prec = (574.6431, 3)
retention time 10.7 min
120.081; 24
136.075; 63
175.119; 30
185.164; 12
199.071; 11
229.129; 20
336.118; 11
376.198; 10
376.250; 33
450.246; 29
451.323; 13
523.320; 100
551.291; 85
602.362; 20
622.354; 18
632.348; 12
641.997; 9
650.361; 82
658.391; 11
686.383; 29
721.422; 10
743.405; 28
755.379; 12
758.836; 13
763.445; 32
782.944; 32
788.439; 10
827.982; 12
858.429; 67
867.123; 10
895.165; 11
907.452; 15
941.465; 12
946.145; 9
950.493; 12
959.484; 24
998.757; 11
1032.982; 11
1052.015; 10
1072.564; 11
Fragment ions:
  175.119 y1
  450.246 y4
  551.291 y5
  650.361 y6
  763.445 y7
  376.250 b1
  523.320 b2
  686.383 b3
  743.405 b4
  858.429 b5
  959.484 b6
  1072.564 b7
  229.129 y2-NH3
  376.198 y3-NH3
  632.348 y6-H2O
  941.465 b6-H2O
  658.391 a3
  336.118 int. YGD
  120.081 immonium F
  136.075 immonium Y
Possible peptides:
1) [+304.2071]-AFYGDTLVTGFAR | 0.99
PTMs: a TMTpro tag on the N-terminus
Monoisotopic mass: 1720.9109 Da
Error: -2.0 ppm
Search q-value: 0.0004
Protein: Methylcrotonoyl-CoA carboxylase beta chain, mitochondrial (MCCC2, Q9HCC0)
Residues: 349-361
Protein's organism: Homo sapiens
Order not fixed by the main ion series: G10-A12

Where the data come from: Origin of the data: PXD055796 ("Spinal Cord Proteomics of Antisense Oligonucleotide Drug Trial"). Sample organism: Homo sapiens. The sample: run type: fraction series; material: spinal cord tissue; extract: high-pH reversed-phase peptide fraction; fraction: 05. Cleaved with trypsin. Note that the data were acquired on Orbitrap Astral with HCD fragmentation.